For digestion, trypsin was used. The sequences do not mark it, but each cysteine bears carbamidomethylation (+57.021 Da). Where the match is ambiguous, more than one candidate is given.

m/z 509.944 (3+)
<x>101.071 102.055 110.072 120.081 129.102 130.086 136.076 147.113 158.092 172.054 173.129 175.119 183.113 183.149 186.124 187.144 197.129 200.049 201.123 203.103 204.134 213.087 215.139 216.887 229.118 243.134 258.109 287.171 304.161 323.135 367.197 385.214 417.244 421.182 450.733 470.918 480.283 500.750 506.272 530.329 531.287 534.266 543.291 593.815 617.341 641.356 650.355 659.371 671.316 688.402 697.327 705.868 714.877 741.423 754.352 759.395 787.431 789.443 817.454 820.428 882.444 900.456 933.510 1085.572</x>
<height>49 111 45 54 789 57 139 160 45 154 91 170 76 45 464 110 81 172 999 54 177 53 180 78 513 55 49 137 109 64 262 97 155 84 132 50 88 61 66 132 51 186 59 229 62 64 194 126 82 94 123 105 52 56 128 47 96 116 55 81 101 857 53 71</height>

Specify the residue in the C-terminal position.
K, that is, lysine.

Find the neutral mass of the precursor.
M = (m/z − 1.00728) × 3 = 1526.810 Da.

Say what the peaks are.
201.123,a2
900.456,y8
129.102,y1-H2O
229.118,b2
186.124,y2-H2O
367.197,y3
593.815,y11^2
650.355,y12^2
534.266,PGEHI internal
215.139,LT internal
204.134,y2
147.113,y1
136.076,Imm-Y
287.171,TGK internal
450.733,y8^2
697.327,PGEHIY internal
102.055,Imm-E
187.144,LT-CO internal
705.868,y13-H2O^2
882.444,y8-H2O
480.283,y4
421.182,PGEH internal
197.129,LT-H2O internal
1085.572,y10
641.356,y12-H2O^2
617.341,y5
543.291,y10^2
130.086,y1-NH3
243.134,EL internal
714.877,y13^2
110.072,Imm-H

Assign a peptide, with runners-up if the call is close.
VELTGKPGEHIYGK 99%

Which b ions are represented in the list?
b2.

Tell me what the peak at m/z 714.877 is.
The peak at m/z 714.877 is the ion y13^2, which here means the last 13 residues (ELTGKPGEHIYGK), charge 2+.

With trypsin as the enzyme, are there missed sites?
Zero missed sites.

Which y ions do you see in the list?
y1, y2, y3, y4, y5, y8, y10, y11, y12 and y13.